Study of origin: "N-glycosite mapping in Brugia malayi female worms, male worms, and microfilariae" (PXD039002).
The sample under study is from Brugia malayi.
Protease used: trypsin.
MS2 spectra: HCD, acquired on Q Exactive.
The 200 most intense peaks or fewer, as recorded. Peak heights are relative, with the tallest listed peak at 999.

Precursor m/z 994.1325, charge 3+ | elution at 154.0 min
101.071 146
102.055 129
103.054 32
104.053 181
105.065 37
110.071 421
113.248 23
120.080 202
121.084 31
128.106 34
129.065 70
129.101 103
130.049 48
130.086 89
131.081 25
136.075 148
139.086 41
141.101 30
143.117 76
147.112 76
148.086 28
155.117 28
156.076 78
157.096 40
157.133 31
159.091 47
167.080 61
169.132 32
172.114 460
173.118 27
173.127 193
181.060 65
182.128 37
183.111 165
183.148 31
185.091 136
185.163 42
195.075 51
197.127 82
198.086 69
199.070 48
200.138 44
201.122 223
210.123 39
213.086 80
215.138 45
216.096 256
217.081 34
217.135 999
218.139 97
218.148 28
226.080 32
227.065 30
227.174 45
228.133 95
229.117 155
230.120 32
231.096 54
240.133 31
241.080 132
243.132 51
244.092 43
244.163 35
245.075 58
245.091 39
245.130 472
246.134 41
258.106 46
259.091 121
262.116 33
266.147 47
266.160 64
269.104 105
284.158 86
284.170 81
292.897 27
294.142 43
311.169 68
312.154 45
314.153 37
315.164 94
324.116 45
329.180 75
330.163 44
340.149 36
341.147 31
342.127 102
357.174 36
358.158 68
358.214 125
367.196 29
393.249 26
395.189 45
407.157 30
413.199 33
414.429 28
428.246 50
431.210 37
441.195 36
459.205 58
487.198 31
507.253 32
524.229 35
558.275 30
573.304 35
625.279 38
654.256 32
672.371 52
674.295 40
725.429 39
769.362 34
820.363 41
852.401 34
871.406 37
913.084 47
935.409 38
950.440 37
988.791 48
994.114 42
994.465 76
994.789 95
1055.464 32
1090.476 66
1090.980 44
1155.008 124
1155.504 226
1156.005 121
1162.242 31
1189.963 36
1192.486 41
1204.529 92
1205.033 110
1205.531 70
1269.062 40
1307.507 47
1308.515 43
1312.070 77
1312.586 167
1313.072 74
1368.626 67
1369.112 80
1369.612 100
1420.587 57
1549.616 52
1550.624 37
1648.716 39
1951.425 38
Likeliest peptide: MILSQVEETVTTVELDEENFEEMHK, 0.99
Modifications: none | Formula: C127H202N30O48S2 | Precursor mass error: +0.9 ppm | Matched intensity: 47% | Bond coverage: 14 of 24 | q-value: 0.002
Fragment ions:
m/z 101.071: immonium Q
m/z 102.055: immonium E
m/z 104.053: immonium M
m/z 110.071: immonium H
m/z 120.080: immonium F
m/z 121.084: immonium F isotope
m/z 129.101: y1-H2O
m/z 130.086: y1-NH3
m/z 147.112: y1
m/z 217.135: a2
m/z 218.139: a2 isotope
m/z 245.130: b2
m/z 246.134: b2 isotope
m/z 266.160: y2-H2O
m/z 284.170: y2
m/z 311.169: int(LSQ-H2O)
m/z 312.154: int(ETV-H2O)
m/z 315.164: int(SQV)
m/z 329.180: int(LSQ)
m/z 330.163: int(ETV)
m/z 340.149: int(VEE-H2O)
m/z 357.174: int(QVE)
m/z 358.158: int(VEE)
m/z 358.214: b3
m/z 428.246: int(LSQV)
m/z 431.210: int(ETVT)
m/z 459.205: int(VEET)
m/z 487.198: int(ELDE)
m/z 573.304: b5
m/z 654.256: y10++
m/z 672.371: b6
m/z 820.363: y6
m/z 950.440: y24+++
m/z 1090.476: y18++
m/z 1090.980: y18++ isotope
m/z 1155.008: y19++
m/z 1155.504: y19++ isotope
m/z 1156.005: y19++ 2nd isotope
m/z 1192.486: y9
m/z 1204.529: y20++
m/z 1205.033: y20++ isotope
m/z 1205.531: y20++ 2nd isotope
m/z 1307.507: y10
m/z 1308.515: y10 isotope
m/z 1312.070: y22++
m/z 1368.626: y23++
m/z 1420.587: y11
m/z 1549.616: y12
m/z 1550.624: y12 isotope
m/z 1648.716: y13